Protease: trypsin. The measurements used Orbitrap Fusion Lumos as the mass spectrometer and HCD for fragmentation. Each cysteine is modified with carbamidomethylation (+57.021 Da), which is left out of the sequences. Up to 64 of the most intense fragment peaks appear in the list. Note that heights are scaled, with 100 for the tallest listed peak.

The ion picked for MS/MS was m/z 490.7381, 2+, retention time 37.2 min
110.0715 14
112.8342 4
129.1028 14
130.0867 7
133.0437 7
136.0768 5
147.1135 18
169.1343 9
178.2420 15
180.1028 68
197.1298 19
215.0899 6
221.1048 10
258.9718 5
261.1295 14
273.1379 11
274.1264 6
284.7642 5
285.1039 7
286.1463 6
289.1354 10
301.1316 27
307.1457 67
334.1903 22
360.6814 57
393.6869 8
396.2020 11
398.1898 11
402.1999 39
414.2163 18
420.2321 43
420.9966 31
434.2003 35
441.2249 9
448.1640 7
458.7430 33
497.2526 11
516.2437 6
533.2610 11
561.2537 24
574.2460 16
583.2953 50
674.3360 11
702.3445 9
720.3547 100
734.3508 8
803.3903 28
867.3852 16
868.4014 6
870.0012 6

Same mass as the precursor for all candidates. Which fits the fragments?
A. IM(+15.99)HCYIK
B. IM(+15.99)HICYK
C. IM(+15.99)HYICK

It is C, IM(+15.99)HYICK.

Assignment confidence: 99%
Annotation:
- y1, 147.1135
- y2, 307.1457
- y3, 420.2321
- y4, 583.2953
- y5, 720.3547
- y5++, 360.6814
- y6, 867.3852
- y6++, 434.2003
- b2, 261.1295
- b3, 398.1898
- b4, 561.2537
- b5, 674.3360
- y1-H2O, 129.1028
- y1-NH3, 130.0867
- y2-H2O, 289.1354
- y6-CH4SO, 803.3903
- y6-CH4SO++, 402.1999
- b2-CH4SO, 197.1298
- b3-CH4SO, 334.1903
- b4-CH4SO, 497.2526
- a4, 533.2610
- parent-CH4SO++, 458.7430
- internal HY-CO, 273.1379
- internal IC, 274.1264
- internal M(+15.99)H, 285.1039
- internal HY, 301.1316
- internal HYI, 414.2163
- internal HYIC, 574.2460
- imm. H, 110.0715
- imm. C(cam), 133.0437
- imm. Y, 136.0768